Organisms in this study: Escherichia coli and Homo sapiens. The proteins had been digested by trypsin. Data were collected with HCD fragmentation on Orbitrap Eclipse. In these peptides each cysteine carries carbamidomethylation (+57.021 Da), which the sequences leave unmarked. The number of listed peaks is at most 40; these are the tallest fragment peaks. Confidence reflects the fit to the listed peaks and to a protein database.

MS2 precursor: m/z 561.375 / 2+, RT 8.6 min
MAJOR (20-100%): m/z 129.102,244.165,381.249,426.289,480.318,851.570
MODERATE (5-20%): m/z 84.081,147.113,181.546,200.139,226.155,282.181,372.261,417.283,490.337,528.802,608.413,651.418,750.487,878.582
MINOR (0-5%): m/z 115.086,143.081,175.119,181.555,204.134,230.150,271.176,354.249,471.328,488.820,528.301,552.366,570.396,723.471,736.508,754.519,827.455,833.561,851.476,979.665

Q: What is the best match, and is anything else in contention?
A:
1. AAKPK(+56.03)VVKPK | 0.90

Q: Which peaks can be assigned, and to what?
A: 147.113 [y1] | 244.165 [y2] | 372.261 [y3] | 471.328 [y4] | 570.396 [y5] | 754.519 [y6] | 851.570 [y7] | 426.289 [y7^2] | 979.665 [y8] | 490.337 [y8^2] | 143.081 [b2] | 271.176 [b3] | 651.418 [b6] | 750.487 [b7] | 878.582 [b8] | 129.102 [y1-H2O] | 226.155 [y2-H2O] | 354.249 [y3-H2O] | 115.086 [a2] | 552.366 [precursor-H2O^2] | 200.139 [internal AK] | 282.181 [internal PK(+56.03)] | 381.249 [internal PK(+56.03)V] | 480.318 [internal PK(+56.03)VV] | 608.413 [internal PK(+56.03)VVK] | 84.081 [imm. K-NH3]

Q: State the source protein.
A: Histone H1.2 (H1-2, P16403, Homo sapiens), residues 197 to 206.

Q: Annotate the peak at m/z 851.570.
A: The m/z 851.570 peak is y7, meaning the last 7 residues (PKVVKPK), charge 1+.